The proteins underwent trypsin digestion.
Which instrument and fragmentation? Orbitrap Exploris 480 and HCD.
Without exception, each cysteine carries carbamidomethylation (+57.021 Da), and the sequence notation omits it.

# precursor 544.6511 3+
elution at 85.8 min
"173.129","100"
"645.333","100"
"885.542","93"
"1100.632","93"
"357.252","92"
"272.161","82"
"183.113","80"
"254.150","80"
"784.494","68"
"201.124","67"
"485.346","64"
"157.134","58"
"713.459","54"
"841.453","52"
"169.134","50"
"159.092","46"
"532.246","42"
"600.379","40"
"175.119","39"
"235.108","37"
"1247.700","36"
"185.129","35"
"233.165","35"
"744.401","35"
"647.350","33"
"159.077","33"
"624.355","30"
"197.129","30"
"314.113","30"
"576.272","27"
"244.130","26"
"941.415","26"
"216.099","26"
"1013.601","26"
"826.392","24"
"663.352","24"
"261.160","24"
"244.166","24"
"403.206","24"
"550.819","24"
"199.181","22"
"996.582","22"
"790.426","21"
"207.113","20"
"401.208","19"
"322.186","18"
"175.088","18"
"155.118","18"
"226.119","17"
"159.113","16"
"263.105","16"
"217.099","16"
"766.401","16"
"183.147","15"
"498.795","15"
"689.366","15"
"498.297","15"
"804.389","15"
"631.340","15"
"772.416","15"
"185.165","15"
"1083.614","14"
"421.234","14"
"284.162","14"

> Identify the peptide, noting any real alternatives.
  LSALFSQTALDKPLK, probability 99%

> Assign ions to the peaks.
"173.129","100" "a2"
"645.333","100" "n/a"
"885.542","93" "y8"
"1100.632","93" "y10"
"357.252","92" "y3"
"272.161","82" "b3"
"183.113","80" "b2-H2O"
"254.150","80" "b3-H2O"
"784.494","68" "y7"
"201.124","67" "b2"
"485.346","64" "y4"
"157.134","58" "internal AL-CO"
"713.459","54" "y6"
"841.453","52" "n/a"
"169.134","50" "n/a"
"159.092","46" "n/a"
"532.246","42" "n/a"
"600.379","40" "y5"
"175.119","39" "n/a"
"235.108","37" "internal FS"
"1247.700","36" "y11"
"185.129","35" "internal AL"
"233.165","35" "internal LF-CO"
"744.401","35" "n/a"
"647.350","33" "n/a"
"159.077","33" "internal SA"
"624.355","30" "y11²⁺"
"197.129","30" "n/a"
"314.113","30" "n/a"
"576.272","27" "n/a"
"244.130","26" "internal DK"
"941.415","26" "n/a"
"216.099","26" "internal SQ"
"1013.601","26" "y9"
"826.392","24" "n/a"
"663.352","24" "n/a"
"261.160","24" "internal LF"
"244.166","24" "a3"
"403.206","24" "n/a"
"550.819","24" "y10²⁺"
"199.181","22" "n/a"
"996.582","22" "y9-NH3"
"790.426","21" "n/a"
"207.113","20" "internal FS-CO"
"401.208","19" "n/a"
"322.186","18" "n/a"
"175.088","18" "n/a"
"155.118","18" "n/a"
"226.119","17" "n/a"
"159.113","16" "n/a"
"263.105","16" "n/a"
"217.099","16" "internal FS-H2O"
"766.401","16" "n/a"
"183.147","15" "n/a"
"498.795","15" "y9-NH3²⁺"
"689.366","15" "n/a"
"498.297","15" "y9-H2O²⁺"
"804.389","15" "n/a"
"631.340","15" "n/a"
"772.416","15" "n/a"
"185.165","15" "n/a"
"1083.614","14" "y10-NH3"
"421.234","14" "n/a"
"284.162","14" "n/a"

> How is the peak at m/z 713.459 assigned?
m/z 713.459, ion y6, the last 6 residues (LDKPLK), charge 1+.

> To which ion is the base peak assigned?
It is a2 at m/z 173.129: the first 2 residues (LS), charge 1+, minus CO.

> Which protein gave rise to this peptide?
Aminopeptidase (101743240, I3VR81), residues 694 to 708.